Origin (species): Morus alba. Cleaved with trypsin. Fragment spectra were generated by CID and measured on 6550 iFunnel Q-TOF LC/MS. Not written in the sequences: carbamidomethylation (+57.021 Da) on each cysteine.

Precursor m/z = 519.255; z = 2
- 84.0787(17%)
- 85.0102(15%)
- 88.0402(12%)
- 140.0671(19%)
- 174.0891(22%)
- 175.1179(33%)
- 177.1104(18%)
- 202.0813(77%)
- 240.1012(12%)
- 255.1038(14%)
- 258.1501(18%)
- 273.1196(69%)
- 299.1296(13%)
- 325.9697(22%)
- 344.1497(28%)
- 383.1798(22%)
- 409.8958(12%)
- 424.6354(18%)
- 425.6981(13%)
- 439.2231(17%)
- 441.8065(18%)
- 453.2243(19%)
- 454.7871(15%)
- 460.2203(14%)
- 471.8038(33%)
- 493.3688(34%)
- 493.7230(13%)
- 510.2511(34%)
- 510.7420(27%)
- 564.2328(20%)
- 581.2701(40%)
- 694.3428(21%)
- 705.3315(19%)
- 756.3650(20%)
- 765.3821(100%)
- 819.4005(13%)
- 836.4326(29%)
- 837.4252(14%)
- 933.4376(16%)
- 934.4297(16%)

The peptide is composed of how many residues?
Length: 9 residues.

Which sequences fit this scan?
NSAALENYR
Probability correct: 99%

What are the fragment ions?
a2 174.0891; y1 175.1179; b2 202.0813; b3-H2O 255.1038; b3 273.1196; b4 344.1497; b5-H2O 439.2231; y8-H2O²⁺ 453.2243; precursor-H2O²⁺ 510.2511; precursor-NH3²⁺ 510.7420; y4-NH3 564.2328; y4 581.2701; y5 694.3428; y6 765.3821; y7-NH3 819.4005; y7 836.4326

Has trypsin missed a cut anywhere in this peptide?
None were missed.

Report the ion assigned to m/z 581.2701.
m/z 581.2701 is identified as y4, representing the last 4 residues (ENYR), charge 1+.

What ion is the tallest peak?
The signal at m/z 765.3821 is annotated y6: the last 6 residues (ALENYR), charge 1+.